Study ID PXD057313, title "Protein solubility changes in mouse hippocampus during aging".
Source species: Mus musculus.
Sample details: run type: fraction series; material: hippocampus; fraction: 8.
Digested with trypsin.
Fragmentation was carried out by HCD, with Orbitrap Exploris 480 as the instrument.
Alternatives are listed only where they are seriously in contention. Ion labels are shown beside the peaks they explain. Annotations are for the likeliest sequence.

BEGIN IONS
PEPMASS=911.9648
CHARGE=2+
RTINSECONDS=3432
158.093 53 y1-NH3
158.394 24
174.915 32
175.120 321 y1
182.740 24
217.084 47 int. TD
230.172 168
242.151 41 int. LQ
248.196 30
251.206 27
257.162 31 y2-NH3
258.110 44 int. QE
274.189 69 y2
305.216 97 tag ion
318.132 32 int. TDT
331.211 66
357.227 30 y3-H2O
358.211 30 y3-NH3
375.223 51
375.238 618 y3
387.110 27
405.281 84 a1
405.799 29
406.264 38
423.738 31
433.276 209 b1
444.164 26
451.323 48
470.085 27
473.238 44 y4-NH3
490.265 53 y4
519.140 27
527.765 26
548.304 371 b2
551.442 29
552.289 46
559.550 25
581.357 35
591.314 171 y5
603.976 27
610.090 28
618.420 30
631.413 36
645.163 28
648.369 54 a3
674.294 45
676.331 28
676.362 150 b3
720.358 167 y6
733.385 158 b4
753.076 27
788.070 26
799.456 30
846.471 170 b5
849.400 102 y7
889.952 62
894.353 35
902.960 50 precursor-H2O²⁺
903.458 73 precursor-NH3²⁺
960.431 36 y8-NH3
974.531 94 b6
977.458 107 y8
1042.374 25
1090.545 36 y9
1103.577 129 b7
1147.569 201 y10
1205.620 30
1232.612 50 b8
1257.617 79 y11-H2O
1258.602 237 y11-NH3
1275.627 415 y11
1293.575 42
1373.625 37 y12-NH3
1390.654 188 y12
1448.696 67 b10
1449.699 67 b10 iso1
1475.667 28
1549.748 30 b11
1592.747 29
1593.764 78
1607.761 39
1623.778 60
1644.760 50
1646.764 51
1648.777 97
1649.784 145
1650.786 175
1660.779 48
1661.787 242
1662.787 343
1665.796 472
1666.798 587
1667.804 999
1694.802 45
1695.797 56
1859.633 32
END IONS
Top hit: [TMTpro]-QDQGLQEETDTVR (99%)
Calculated mass: 1821.9029 Da
Precursor error: +6.6 ppm
Bond coverage: 12 of 12
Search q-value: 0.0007
Protein: Testis-specific Y-encoded-like protein 4 (Tspyl4, Q8VD63)
Organism: Mus musculus